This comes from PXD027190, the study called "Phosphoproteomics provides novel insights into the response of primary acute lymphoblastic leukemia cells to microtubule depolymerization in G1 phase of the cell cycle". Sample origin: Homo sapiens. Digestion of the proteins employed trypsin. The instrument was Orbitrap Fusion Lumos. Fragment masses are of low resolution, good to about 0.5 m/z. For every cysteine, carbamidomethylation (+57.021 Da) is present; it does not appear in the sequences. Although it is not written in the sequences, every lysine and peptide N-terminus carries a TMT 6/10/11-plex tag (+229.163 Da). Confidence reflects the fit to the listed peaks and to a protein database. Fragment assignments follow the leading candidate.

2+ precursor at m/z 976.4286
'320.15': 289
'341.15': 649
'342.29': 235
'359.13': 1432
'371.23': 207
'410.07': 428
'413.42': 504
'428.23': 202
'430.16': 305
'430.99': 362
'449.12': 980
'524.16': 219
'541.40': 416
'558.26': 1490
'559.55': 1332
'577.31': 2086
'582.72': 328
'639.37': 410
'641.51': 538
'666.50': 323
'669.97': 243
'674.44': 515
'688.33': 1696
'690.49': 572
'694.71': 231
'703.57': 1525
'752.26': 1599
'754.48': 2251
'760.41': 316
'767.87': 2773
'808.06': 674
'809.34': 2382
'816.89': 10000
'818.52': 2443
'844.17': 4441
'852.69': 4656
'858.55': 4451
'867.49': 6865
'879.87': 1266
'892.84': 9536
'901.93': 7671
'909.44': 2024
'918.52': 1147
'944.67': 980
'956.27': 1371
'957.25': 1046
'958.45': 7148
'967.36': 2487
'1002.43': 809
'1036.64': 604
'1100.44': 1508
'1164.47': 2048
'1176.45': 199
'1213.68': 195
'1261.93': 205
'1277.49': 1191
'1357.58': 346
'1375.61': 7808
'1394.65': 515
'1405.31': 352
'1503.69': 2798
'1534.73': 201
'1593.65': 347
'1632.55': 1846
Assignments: b9 (1375.61); b5 (852.69); b10 (1503.69); y7 (818.52); b5-H3PO4 (754.48); y5 (577.31); b8-H3PO4 (1164.47); b11 (1632.55); y9 (1100.44); b3 (558.26); b1 (359.13); b9-H3PO4 (1277.49); y4 (449.12); y9-H3PO4 (1002.43); b7-H3PO4 (1036.64); y6 (690.49); b4-H3PO4 (641.51); y11 (1394.65); b3-NH3 (541.40); y13 (1593.65); b9-H2O (1357.58); b2 (430.16); y3 (320.15); b11-H3PO4 (1534.73); y10 (1213.68)
Assignment: EAQT(+79.97)LDS(+79.97)QIQETSI
Chance of being right: 0.99
Monoisotopic mass: 1950.8427 Da
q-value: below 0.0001
Protein: Microtubule-associated protein 4 (MAP4, P27816)
Location: 1139-1152
Precursor neutral mass: 1950.843 Da
Order not fixed by the main ion series: D6-S7, T12-I14